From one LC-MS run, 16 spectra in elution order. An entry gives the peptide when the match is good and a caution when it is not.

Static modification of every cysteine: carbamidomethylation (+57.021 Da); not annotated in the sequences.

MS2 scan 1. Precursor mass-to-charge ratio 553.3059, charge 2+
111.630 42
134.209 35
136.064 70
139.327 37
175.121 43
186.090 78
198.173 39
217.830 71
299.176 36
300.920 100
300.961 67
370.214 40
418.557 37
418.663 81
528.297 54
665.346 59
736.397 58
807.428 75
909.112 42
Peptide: NALAAHQPQR
Estimated probability: 95%
Not ruled out: none
Modified residues: none
Intensity explained: 36%
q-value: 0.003
Measured neutral mass: 1104.597 Da
Residues the ladder does not order: N1-A2, A5-H6, Q7-Q9
Peaks accounted for:
| m/z | ion |
|---|---|
| 175.12 | y1 |
| 186.09 | b2 |
| 299.18 | b3 |
| 370.21 | b4 |
| 528.30 | y4 |
| 736.40 | y6 |
| 807.43 | y7 |

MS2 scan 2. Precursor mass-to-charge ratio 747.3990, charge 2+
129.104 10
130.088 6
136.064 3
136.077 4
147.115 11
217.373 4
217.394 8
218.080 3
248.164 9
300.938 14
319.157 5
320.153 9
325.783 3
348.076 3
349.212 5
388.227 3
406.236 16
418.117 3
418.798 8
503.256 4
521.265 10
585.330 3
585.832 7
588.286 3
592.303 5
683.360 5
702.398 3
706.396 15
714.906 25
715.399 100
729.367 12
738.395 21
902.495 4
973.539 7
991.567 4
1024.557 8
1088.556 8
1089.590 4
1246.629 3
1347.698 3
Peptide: no peptide assigned
Measured neutral mass: 1492.783 Da

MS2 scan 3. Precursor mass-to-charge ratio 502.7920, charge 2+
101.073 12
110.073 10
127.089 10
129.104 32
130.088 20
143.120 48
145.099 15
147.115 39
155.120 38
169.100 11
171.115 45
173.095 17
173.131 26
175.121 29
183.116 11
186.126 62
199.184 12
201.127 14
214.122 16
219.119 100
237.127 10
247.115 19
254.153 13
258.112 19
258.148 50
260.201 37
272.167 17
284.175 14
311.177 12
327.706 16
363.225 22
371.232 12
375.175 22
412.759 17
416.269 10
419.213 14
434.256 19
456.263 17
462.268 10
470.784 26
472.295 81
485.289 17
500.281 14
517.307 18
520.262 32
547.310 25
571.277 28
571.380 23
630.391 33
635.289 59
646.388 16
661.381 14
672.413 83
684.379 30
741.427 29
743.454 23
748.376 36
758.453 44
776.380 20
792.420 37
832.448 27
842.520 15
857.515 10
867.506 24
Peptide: M(ox)VAGLNQKK
Estimated probability: 50%
Not ruled out: none of these (confidence 50%)
Measured neutral mass: 1003.569 Da
Peaks accounted for:
| m/z | ion |
|---|---|
| 129.10 | y1-H2O |
| 130.09 | y1-NH3 |
| 147.12 | y1 |
| 219.12 | a2 |
| 247.12 | b2 |
| 375.18 | b4 |
| 470.78 | precursor-CH4SO++ |
| 500.28 | y4-NH3 |
| 517.31 | y4 |
| 630.39 | y5 |
| 741.43 | y7-NH3 |
| 758.45 | y7 |
| 857.52 | y8 |

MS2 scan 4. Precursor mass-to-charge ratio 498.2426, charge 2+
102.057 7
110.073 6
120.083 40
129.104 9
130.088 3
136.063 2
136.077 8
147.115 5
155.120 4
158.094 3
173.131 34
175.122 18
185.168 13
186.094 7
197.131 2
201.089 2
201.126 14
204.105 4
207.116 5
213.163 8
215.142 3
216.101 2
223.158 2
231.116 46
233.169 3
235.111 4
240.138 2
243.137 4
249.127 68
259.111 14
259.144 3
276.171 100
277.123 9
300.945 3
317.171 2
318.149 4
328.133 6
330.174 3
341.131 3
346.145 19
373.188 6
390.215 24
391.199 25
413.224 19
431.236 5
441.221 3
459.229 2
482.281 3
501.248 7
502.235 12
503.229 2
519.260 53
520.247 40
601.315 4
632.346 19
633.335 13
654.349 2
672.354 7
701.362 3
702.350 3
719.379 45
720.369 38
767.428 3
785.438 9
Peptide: unassigned
Measured neutral mass: 994.471 Da

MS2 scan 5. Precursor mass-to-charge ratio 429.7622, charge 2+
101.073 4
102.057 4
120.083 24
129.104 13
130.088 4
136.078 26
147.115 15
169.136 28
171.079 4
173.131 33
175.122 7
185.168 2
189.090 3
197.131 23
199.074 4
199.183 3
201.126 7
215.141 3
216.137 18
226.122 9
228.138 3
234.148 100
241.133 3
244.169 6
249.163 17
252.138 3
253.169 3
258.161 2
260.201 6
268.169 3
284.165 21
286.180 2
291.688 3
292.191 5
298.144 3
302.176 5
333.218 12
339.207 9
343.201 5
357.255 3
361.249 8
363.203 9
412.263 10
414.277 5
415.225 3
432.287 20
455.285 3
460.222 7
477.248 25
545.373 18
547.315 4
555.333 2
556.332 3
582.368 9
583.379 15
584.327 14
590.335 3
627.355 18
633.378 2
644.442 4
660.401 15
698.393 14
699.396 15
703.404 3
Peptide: (ac)-QIKNVSK
Estimated probability: 65%
Not ruled out: LYPQLPK (confidence 10%); none of these (confidence 25%)
More than one sequence is compatible with the scan.
Measured neutral mass: 857.510 Da
Peaks accounted for (top candidate):
| m/z | ion |
|---|---|
| 101.07 | immonium Q |
| 129.10 | y1-H2O |
| 130.09 | y1-NH3 |
| 147.12 | y1 |
| 171.08 | b1 |
| 216.14 | y2-H2O |
| 234.15 | y2 |
| 284.17 | b2 |
| 333.22 | y3 |
| 412.26 | b3 |

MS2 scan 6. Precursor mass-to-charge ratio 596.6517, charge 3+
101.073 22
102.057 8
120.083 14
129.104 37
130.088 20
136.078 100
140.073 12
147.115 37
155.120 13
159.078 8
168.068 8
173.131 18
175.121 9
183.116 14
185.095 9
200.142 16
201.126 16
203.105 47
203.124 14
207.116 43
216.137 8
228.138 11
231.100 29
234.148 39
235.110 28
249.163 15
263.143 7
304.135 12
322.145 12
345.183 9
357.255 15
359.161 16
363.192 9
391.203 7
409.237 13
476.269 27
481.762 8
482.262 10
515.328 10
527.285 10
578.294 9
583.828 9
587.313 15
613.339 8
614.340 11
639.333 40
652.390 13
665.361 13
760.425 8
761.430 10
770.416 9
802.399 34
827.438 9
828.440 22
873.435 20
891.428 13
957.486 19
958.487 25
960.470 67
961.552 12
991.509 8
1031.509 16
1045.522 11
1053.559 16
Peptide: not identified
Measured neutral mass: 1786.933 Da

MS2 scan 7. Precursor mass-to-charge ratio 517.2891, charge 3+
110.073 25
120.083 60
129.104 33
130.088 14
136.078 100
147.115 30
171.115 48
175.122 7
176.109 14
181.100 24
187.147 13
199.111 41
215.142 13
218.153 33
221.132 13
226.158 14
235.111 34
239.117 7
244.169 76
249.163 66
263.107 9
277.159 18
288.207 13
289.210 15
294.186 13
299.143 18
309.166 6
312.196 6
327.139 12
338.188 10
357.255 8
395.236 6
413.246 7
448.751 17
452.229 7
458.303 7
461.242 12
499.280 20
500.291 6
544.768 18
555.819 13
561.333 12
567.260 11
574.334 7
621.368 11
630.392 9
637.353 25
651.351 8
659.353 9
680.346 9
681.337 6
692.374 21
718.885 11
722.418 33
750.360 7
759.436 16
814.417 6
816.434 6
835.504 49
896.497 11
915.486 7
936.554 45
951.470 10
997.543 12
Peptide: IYYLTHEAVLEAK
Estimated probability: 99%
Not ruled out: none
Modified residues: none
Intensity explained: 37%
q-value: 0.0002
Measured neutral mass: 1548.845 Da
Residues the ladder does not order: A8-E11
Peaks accounted for:
| m/z | ion |
|---|---|
| 110.07 | immonium H |
| 129.10 | y1-H2O |
| 130.09 | y1-NH3 |
| 136.08 | immonium Y |
| 147.12 | y1 |
| 218.15 | y2 |
| 249.16 | a2 |
| 277.16 | b2 |
| 413.25 | int(EAVL) |
| 448.75 | y8++ |
| 499.28 | y9++ |
| 555.82 | y10++ |
| 630.39 | y6 |
| 637.35 | y11++ |
| 718.89 | y12++ |
| 759.44 | y7 |
| 896.50 | y8 |
| 997.54 | y9 |

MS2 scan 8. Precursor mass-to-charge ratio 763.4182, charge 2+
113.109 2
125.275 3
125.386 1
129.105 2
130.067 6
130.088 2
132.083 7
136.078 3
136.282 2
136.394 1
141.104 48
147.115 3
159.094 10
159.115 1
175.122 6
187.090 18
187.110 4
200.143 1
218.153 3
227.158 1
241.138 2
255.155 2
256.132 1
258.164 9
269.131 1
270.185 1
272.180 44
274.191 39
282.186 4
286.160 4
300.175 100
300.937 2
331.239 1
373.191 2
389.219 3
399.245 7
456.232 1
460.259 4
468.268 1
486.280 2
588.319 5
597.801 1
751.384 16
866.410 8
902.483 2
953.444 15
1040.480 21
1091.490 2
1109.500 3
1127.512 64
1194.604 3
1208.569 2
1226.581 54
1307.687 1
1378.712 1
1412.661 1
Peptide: not identified
Measured neutral mass: 1524.822 Da

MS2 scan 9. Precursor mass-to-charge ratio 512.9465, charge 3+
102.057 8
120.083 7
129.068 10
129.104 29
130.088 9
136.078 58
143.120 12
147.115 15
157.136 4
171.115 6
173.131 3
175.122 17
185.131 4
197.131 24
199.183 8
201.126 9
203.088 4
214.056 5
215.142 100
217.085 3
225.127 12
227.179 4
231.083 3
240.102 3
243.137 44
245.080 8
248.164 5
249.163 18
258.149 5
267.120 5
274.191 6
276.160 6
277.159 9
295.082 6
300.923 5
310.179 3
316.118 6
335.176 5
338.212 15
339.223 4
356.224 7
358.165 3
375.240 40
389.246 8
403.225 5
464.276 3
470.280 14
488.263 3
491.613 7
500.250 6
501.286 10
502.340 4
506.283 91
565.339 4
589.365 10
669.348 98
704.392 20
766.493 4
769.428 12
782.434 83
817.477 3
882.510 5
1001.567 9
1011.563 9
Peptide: M(ox)M(ox)IKPSIDSLLEK
Estimated probability: 90%
Not ruled out: none
Modified residues: oxidation on M1 and oxidation on M2
Intensity explained: 16%
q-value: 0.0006
Measured neutral mass: 1535.818 Da
Residues the ladder does not order: P5-S6, S9-L10
Peaks accounted for:
| m/z | ion |
|---|---|
| 102.06 | immonium E |
| 129.10 | y1-H2O |
| 130.09 | y1-NH3 |
| 147.12 | y1 |
| 231.08 | b2-CH4SO |
| 258.15 | y2-H2O |
| 276.16 | y2 |
| 295.08 | b2 |
| 389.25 | y3 |
| 491.61 | precursor-CH4SO+++ |
| 501.29 | y9++ |
| 565.34 | y10++ |
| 589.37 | y5 |
| 704.39 | y6 |
| 817.48 | y7 |
| 1001.57 | y9 |
Likely interfering peptide: EILYMTVR, charge 2, m/z 512.79; its peaks: y1 175.12, b2 243.14, y2 274.19, b3 356.22, y3 375.24, y4 506.28, y5 669.35, y6 782.43

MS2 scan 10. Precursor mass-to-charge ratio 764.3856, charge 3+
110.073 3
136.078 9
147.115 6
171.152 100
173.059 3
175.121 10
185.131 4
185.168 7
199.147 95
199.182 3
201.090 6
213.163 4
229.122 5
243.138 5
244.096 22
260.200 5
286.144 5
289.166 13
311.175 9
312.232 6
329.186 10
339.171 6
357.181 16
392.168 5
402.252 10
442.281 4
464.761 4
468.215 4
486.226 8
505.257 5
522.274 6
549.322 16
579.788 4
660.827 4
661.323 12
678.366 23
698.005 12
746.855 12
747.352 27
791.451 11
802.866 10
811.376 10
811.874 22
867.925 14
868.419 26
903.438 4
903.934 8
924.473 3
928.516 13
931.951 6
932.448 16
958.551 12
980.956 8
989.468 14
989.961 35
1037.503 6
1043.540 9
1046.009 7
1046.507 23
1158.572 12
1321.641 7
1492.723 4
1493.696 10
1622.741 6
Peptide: no peptide assigned
Measured neutral mass: 2290.135 Da

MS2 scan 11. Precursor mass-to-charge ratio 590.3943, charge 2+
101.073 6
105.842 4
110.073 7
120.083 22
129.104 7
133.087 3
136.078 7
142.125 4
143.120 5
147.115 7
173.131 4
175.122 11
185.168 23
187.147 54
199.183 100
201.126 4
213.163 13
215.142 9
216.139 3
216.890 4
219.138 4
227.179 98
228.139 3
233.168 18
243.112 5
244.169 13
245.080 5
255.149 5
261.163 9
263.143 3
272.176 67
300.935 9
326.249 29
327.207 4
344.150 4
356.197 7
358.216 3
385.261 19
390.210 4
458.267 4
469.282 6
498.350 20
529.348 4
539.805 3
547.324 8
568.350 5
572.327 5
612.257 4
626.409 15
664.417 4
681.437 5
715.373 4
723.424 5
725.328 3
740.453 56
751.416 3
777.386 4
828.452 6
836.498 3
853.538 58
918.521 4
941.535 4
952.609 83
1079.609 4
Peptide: unidentified
Measured neutral mass: 1178.774 Da

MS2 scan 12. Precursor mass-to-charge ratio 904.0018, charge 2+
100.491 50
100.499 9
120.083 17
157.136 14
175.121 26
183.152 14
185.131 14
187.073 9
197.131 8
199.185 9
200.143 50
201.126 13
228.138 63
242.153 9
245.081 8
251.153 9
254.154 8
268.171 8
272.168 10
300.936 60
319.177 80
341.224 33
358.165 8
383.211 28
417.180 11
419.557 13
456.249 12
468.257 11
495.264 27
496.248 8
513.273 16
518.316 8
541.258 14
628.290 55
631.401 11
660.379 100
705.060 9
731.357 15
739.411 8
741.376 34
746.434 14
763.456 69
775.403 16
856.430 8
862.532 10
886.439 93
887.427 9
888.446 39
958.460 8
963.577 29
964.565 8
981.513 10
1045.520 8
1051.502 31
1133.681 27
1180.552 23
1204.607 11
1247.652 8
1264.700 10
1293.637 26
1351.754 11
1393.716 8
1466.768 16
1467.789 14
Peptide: no peptide assigned
Measured neutral mass: 1805.989 Da

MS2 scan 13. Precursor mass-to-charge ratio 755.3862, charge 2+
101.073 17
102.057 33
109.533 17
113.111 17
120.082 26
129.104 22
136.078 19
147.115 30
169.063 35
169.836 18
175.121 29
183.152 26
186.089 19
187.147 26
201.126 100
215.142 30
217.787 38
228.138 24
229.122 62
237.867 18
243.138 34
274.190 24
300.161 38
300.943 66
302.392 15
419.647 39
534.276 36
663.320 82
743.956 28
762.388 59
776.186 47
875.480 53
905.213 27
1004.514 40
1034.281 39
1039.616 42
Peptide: no reliable match
Measured neutral mass: 1508.758 Da

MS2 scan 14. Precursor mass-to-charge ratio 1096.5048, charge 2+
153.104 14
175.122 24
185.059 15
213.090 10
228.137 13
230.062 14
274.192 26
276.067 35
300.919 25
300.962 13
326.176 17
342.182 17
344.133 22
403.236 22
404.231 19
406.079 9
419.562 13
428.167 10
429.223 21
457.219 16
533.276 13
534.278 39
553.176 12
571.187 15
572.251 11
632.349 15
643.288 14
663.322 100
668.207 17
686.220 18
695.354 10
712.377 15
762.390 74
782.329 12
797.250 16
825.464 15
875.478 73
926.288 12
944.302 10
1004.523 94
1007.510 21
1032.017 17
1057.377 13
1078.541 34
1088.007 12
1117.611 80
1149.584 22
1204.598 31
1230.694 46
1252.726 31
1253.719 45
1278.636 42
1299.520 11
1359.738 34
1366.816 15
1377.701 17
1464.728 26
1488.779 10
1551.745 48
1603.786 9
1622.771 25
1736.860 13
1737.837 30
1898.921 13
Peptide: unknown
Measured neutral mass: 2190.995 Da

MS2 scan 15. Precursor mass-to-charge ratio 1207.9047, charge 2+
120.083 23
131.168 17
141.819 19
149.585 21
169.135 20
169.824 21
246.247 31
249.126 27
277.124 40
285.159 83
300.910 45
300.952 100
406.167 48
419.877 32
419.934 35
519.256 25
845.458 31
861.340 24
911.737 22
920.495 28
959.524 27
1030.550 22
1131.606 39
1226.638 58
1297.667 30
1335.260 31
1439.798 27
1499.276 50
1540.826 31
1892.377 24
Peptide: not identified
Measured neutral mass: 2413.795 Da

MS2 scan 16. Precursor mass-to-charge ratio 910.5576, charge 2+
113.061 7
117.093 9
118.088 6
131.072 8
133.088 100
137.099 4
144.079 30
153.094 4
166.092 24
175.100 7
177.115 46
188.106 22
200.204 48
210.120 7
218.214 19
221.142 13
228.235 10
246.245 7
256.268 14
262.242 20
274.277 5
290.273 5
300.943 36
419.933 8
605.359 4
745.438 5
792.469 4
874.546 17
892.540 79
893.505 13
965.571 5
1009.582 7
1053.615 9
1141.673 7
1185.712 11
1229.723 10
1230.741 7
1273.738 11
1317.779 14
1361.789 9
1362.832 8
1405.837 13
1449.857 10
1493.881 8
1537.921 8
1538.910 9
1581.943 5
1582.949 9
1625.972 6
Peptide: no reliable match
Measured neutral mass: 1819.101 Da

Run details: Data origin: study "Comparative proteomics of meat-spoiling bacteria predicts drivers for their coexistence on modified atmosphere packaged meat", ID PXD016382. Digested with trypsin. Instrument used: Q Exactive HF-X. Fragmentation used: HCD.